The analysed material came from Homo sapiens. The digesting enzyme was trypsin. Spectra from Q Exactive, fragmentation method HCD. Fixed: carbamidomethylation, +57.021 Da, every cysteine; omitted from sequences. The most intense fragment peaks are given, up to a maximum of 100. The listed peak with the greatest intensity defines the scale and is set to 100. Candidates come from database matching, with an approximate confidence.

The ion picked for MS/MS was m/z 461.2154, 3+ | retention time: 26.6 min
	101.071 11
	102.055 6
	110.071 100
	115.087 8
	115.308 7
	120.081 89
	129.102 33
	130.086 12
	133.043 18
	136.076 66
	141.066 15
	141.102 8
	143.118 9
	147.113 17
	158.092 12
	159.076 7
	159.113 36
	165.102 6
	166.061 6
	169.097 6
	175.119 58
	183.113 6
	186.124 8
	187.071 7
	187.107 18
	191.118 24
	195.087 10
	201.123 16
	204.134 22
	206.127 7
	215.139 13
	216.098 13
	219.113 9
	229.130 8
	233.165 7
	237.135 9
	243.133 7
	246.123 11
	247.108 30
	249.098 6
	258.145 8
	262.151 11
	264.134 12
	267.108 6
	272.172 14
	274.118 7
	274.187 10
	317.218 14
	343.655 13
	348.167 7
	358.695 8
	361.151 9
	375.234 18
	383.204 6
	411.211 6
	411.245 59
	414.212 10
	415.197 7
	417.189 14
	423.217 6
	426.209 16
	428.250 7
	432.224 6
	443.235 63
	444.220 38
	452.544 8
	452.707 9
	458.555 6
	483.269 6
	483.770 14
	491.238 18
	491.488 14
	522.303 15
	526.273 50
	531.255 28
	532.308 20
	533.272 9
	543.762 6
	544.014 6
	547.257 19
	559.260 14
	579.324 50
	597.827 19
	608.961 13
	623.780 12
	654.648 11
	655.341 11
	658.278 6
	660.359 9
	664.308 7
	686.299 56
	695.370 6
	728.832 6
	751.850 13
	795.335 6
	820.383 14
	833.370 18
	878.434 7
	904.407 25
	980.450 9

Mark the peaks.
- 101.071: a1
- 110.071: Imm-H
- 120.081: Imm-F
- 133.043: Imm-C(cam)
- 136.076: Imm-Y
- 158.092: y1-NH3
- 175.119: y1
- 206.127: y3 2+
- 258.145: int. SVA
- 264.134: a2
- 274.118: b2-H2O
- 274.187: y2
- 343.655: y5 2+
- 361.151: b3-H2O
- 411.245: y3
- 417.189: y6 2+
- 452.707: y7 2+
- 526.273: y4
- 531.255: b5-H2O
- 686.299: y5
- 833.370: y6
- 904.407: y7

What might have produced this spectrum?
  QYSVAFCN(deam)HVR, 99%

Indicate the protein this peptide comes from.
Protein Niban 1 (NIBAN1, Q9BZQ8), residues 35 to 45.

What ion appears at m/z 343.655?
The peak at m/z 343.655 belongs to y5 2+, i.e. the last 5 residues (CNHVR), charge 2+.